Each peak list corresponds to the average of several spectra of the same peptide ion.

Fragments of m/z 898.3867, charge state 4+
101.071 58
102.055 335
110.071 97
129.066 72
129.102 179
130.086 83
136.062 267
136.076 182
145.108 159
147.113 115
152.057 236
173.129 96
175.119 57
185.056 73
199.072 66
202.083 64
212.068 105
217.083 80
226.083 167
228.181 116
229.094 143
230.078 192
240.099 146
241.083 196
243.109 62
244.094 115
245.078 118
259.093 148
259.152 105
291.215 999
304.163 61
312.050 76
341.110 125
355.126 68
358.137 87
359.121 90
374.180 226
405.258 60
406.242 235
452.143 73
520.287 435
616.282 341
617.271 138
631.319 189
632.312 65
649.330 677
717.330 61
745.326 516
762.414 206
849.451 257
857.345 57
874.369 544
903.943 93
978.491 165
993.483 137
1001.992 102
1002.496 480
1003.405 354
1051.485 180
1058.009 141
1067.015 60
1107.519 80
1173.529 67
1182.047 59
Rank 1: (itraq4)-NDQNEEEQNDEPTNK(itraq4)NS(ph)EEESIENDK(itraq4) (65%) or (itraq4)-NDQNEEEQNDEPT(ph)NK(itraq4)NSEEESIENDK(itraq4) (30%)
Ion assignments (top candidate):
mz,ion
291.22,y(1)
406.24,y(2)
520.29,y(3)
649.33,y(4)
762.41,y(5)
849.45,y(6)
978.49,y(7)
1051.49,y(15)^2
1173.53,y(17)^2
259.15,b(1)
374.18,b(2)
616.28,b(4)
745.33,b(5)
874.37,b(6)
1003.41,b(7)
631.32,y(4)-H2O
1002.50,y(15)-H3PO4^2
1067.02,y(16)-H3PO4^2
857.35,b(6)-NH3
717.33,a(5)
199.07,internal-ES-H2O
202.08,internal-ND-CO
217.08,internal-ES
230.08,internal-ND
241.08,internal-EE-H2O
243.11,internal-QN
244.09,internal-DQ
245.08,internal-DE
259.09,internal-EE
341.11,internal-NDE-H2O
358.14,internal-DQN
359.12,internal-NDE
101.07,Q immonium
102.06,E immonium
145.11,tag ion
632.31,y(4)-H2O+i

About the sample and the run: Sample source (organism): Plasmodium falciparum. For these spectra the fragmentation method was HCD.